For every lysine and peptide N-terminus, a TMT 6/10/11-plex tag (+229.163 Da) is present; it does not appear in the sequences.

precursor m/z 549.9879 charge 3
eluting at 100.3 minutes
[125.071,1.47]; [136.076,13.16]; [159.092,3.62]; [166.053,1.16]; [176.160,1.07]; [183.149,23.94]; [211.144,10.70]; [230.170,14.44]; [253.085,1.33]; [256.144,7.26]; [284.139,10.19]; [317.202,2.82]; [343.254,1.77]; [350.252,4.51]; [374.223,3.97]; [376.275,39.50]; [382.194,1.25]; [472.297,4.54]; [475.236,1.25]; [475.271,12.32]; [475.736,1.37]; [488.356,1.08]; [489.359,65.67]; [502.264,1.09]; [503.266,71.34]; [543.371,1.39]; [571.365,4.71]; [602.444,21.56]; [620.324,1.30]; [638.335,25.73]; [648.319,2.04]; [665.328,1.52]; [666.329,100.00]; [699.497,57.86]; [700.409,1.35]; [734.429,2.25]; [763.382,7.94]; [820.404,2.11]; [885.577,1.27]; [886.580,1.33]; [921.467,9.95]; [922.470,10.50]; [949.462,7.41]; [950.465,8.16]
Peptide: SGEYPWPIIK (99%)
Modified residues: only the fixed ones | Calculated mass: 1646.9438 Da | Share of listed intensity explained: 94% | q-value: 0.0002 | Protein: Medium-chain specific acyl-CoA dehydrogenase, mitochondrial (Mcad, Q9VSA3) | Residues: 66-75 | Species: Drosophila melanogaster | Measured neutral mass: 1646.942 Da
Interpreted peaks: immonium Y at 136.076 | immonium W at 159.092 | PI-CO internal at 183.149 | PI internal at 211.144 | intact tag at 230.170 | PW-CO internal at 256.144 | PW internal at 284.139 | b1 at 317.202 | y4(2+) at 350.252 | b2 at 374.223 | y1 at 376.275 | a3 at 475.271 | y2 at 489.359 | b3 at 503.266 | y3 at 602.444 | a4 at 638.335 | b4-H2O at 648.319 | b4 at 666.329 | y4 at 699.497 | b5 at 763.382 | y5 at 885.577 | y5 M+1 at 886.580 | a6 at 921.467 | a6 M+1 at 922.470 | b6 at 949.462 | b6 M+1 at 950.465

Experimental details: The sample was taken from Drosophila melanogaster. Thoraces (50 per sample) homogenised in 8 M urea, LysC/trypsin digestion, TMT 10-plex labelling, pooled, basic pH reverse-phase fractionation, acidic pH C18 nanoLC-MS/MS on Orbitrap Fusion, data-dependent HCD. Sample conditions: run type: fraction series; strain: w1118; material: thorax (skeletal muscle), male; mixed conditions: age 1 week and 8 weeks; fraction: 2. The peptides result from digestion with trypsin. Run on Orbitrap Fusion, fragmented with HCD.